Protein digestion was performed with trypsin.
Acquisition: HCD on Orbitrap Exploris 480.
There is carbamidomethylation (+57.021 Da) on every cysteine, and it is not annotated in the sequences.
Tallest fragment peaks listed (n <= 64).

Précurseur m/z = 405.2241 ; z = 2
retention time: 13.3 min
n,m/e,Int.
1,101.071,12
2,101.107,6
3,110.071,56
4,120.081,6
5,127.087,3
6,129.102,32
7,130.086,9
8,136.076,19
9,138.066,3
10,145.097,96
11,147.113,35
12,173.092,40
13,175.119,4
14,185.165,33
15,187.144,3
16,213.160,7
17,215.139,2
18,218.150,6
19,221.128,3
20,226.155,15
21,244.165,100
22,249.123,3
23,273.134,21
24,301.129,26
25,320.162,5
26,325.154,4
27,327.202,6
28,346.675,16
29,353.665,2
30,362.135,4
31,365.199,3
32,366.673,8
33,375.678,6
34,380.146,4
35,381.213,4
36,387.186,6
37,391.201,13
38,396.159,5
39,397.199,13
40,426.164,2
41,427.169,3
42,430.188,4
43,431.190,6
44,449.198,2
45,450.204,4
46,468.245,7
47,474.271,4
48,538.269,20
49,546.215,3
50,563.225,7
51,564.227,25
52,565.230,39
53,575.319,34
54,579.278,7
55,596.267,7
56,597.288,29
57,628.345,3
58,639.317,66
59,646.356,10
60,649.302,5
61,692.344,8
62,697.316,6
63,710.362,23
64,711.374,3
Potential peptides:
  VIESYAK (0.99)
Precursor error: +0.7 ppm
Intensity explained: 20%
Cleavages seen: 5 of 6
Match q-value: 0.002
Precursor neutral mass: 808.434 Da
Order taken from the database: V1-I2
Identified fragments: 101.107 -> K immonium, 129.102 -> y1-H2O, 130.086 -> y1-NH3, 136.076 -> Y immonium, 147.113 -> y1, 185.165 -> a2, 213.160 -> b2, 218.150 -> y2, 381.213 -> y3, 468.245 -> y4, 579.278 -> y5-H2O, 597.288 -> y5